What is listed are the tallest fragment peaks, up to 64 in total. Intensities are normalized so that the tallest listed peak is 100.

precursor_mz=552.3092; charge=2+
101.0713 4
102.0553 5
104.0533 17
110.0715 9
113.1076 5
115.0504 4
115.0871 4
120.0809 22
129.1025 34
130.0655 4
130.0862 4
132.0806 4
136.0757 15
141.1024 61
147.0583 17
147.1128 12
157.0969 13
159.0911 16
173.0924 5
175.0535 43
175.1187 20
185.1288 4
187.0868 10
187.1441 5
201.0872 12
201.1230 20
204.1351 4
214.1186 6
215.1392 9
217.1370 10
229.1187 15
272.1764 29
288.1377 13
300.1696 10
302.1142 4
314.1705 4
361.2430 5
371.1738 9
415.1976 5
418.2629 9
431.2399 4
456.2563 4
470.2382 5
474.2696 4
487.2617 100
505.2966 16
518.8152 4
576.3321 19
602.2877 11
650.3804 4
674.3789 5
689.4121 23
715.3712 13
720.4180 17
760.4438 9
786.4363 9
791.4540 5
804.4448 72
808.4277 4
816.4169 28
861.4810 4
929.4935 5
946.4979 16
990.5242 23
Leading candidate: IWDLASGTLK [very high, 99%]
Mass error: +1.4 ppm
Neutral mass: 1102.604 Da
Residues the ladder does not order: T8-L9
Ion assignments: y(1)-H2O at 129.1025 | y(1)-NH3 at 130.0862 | y(1) at 147.1128 | imm. W at 159.0911 | a(2) at 272.1764 | b(2) at 300.1696 | y(3) at 361.2430 | b(3) at 415.1976 | y(4) at 418.2629 | y(5) at 505.2966 | y(6) at 576.3321 | y(7) at 689.4121 | y(8)-H2O at 786.4363 | y(8) at 804.4448 | y(9) at 990.5242

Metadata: The proteins had been digested by trypsin. MS used: Q Exactive.